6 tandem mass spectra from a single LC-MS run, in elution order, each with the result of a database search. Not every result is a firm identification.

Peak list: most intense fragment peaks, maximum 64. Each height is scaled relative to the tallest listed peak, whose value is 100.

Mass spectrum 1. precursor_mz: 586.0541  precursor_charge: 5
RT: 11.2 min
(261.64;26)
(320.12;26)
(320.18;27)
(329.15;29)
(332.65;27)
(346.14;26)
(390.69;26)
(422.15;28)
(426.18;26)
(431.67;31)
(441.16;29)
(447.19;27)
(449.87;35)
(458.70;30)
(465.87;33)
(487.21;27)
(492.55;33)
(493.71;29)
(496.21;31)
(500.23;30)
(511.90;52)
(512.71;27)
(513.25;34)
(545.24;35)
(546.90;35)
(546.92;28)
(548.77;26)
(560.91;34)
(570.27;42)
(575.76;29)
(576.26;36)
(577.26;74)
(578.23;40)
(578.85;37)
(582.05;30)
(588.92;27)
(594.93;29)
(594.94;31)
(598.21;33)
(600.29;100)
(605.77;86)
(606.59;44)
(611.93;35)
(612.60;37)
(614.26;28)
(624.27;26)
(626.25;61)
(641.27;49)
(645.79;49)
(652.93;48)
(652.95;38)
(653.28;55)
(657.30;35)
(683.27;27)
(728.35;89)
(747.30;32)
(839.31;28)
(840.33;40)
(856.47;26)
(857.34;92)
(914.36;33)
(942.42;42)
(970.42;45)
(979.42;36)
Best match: (cam)-SEQHGSSSGLSSSYGQHGSGSHQSSGHGR, 35%; or none of these, 65%
Peak identities: 492.55 -> y15^3, 513.25 -> y5, 546.90 -> y16^3, 577.26 -> y12^2, 578.23 -> b5-18, 600.29 -> y6, 645.79 -> y13^2, 683.27 -> b6, 728.35 -> y7, 857.34 -> b8, 914.36 -> b9

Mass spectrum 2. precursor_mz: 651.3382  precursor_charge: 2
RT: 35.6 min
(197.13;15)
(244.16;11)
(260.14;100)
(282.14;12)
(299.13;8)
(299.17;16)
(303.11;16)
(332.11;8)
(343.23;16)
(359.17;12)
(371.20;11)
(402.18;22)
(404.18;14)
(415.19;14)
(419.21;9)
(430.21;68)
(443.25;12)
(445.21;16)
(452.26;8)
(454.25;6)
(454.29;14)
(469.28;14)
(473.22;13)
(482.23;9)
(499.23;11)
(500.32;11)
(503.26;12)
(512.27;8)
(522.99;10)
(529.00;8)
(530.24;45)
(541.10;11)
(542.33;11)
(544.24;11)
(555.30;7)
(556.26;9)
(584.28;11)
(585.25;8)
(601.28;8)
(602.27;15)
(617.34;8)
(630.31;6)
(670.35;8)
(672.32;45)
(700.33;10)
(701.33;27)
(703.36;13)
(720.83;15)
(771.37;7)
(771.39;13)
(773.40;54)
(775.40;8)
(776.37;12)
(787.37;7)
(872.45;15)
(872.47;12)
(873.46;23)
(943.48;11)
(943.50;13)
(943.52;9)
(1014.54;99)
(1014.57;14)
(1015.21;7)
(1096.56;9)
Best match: (cam)-MVAAVAC(cam)AQVPK, 70%; or none of these, 30%
Peak identities: 244.16 -> y2, 260.14 -> a2, 299.17 -> int. AQV, 303.11 -> int. AC(cam)A, 343.23 -> y3, 359.17 -> b3, 402.18 -> int. AVAC(cam), 430.21 -> b4, 542.33 -> y5, 773.40 -> y7, 872.47 -> y8, 943.50 -> y9, 1014.54 -> y10

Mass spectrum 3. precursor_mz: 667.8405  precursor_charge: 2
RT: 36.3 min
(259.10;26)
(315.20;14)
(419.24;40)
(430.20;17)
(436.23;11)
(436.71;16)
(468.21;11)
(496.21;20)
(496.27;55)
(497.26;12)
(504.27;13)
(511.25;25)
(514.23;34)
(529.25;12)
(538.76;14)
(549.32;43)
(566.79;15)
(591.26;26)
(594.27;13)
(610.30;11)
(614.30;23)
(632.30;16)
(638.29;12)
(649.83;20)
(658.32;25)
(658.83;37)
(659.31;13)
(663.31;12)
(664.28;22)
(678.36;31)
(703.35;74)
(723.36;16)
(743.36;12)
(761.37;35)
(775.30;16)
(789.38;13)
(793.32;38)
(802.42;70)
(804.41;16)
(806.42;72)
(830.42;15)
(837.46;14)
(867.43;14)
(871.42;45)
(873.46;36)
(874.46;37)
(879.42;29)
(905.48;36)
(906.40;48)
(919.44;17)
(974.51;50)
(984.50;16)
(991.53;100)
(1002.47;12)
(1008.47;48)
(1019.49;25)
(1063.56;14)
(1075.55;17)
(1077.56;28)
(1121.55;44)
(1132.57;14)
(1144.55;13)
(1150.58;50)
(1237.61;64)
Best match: PSSGTVQELNFR, 99%
Molecular formula: C57H91N17O20
Backbone bonds with an ion: 8 of 11
Peak identities: 430.20 -> b5, 436.23 -> y3, 511.25 -> b6-18, 549.32 -> y4, 566.79 -> y10-18^2, 610.30 -> y11-18^2, 658.83 -> prec-18^2, 678.36 -> y5, 789.38 -> y6-17, 806.42 -> y6, 905.48 -> y7, 1063.56 -> y9, 1132.57 -> y10-18, 1150.58 -> y10, 1237.61 -> y11

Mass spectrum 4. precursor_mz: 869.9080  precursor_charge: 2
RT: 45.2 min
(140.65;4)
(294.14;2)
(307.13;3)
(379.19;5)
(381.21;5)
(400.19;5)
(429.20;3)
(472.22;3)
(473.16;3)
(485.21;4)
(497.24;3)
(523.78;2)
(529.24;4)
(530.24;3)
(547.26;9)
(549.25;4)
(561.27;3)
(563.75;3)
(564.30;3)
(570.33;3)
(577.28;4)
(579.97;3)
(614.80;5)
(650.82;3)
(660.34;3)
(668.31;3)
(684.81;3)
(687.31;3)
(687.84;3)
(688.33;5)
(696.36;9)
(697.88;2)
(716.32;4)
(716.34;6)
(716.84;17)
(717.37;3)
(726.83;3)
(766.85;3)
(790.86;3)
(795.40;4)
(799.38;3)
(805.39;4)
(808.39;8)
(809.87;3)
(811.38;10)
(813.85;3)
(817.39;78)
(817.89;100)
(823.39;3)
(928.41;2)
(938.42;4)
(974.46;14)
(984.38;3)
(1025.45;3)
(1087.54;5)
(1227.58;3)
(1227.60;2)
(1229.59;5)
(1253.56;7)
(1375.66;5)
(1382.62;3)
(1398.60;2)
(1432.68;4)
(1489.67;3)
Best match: (cam)-TTGFGMIYDSLDYAK, 40%; or none of these, 60%
Peak identities: 381.21 -> y3, 696.36 -> y6, 790.86 -> y14^2, 811.38 -> y7, 928.41 -> b8, 974.46 -> y8, 1025.45 -> b9-18, 1087.54 -> y9

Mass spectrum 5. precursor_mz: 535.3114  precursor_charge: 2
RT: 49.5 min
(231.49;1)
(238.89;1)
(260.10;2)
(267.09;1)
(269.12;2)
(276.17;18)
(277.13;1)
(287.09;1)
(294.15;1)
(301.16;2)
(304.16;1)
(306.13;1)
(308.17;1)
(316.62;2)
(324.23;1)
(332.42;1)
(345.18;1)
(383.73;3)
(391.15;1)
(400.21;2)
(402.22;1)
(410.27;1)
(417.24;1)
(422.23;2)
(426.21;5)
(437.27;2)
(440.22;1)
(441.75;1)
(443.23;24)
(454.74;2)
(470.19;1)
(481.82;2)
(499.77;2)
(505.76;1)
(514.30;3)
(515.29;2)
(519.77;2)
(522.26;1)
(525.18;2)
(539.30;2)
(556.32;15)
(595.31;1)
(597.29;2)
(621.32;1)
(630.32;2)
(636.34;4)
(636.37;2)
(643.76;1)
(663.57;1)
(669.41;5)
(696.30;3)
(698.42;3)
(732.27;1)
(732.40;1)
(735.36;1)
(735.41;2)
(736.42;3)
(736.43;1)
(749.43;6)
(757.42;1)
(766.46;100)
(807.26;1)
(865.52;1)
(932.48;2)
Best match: (cam)-FVPLLPGNR, 85%; or none of these, 15%
Molecular formula: C50H80N14O12
Backbone bonds with an ion: 5 of 8
Taxon: Homo sapiens
Peak identities: 269.12 -> int. PGN, 276.17 -> a2, 324.23 -> int. PLL, 383.73 -> y7^2, 426.21 -> y4-17, 443.23 -> y4, 514.30 -> b4, 556.32 -> y5, 669.41 -> y6, 749.43 -> y7-17, 766.46 -> y7, 865.52 -> y8

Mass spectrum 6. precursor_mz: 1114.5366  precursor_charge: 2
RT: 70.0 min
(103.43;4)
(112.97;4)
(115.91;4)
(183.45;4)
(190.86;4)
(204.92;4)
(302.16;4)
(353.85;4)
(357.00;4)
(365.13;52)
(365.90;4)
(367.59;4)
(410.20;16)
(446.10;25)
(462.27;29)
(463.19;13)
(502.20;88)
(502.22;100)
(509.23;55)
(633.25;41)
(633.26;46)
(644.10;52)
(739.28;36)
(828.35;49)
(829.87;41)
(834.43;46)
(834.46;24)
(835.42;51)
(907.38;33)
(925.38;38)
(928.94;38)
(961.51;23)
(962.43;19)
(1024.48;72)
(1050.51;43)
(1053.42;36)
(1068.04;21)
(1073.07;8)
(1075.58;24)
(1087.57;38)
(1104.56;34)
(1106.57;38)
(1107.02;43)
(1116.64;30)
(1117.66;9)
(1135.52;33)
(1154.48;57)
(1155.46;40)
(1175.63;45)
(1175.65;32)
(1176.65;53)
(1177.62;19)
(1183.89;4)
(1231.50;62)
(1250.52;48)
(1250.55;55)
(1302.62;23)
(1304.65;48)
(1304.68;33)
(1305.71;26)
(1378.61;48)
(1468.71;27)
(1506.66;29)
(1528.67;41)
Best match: (cam)-SDLEMQYETLQEELMALK, 40%; or none of these, 60%
Peak identities: 462.27 -> y4, 502.22 -> b4, 633.25 -> b5, 961.51 -> y8, 1053.42 -> b8, 1154.48 -> b9, 1175.63 -> y10, 1250.52 -> b10-17, 1304.68 -> y11, 1378.61 -> b11-17, 1506.66 -> b12-18

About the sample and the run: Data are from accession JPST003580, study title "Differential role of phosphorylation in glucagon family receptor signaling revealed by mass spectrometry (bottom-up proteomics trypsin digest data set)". The biological source of the sample is Homo sapiens. The study asks which C-terminal tail residues of glucagon-family class B1 GPCRs (GCGR, GIPR, GLP-1R) become phosphorylated after agonist stimulation. In this bottom-up dataset, HEK293-derived cells transiently expressing FLAG-tagged GCGR or GIPR were stimulated for 10 min with 1 µM native peptide agonist or DMSO vehicle. In a further GCGR experiment, cells were treated with a biotinylated agonist or antagonist and the receptor was enriched on streptavidin. Receptors were immunoprecipitated or enriched and digested with trypsin for phosphopeptide quantification. Proteins were proteolysed with trypsin.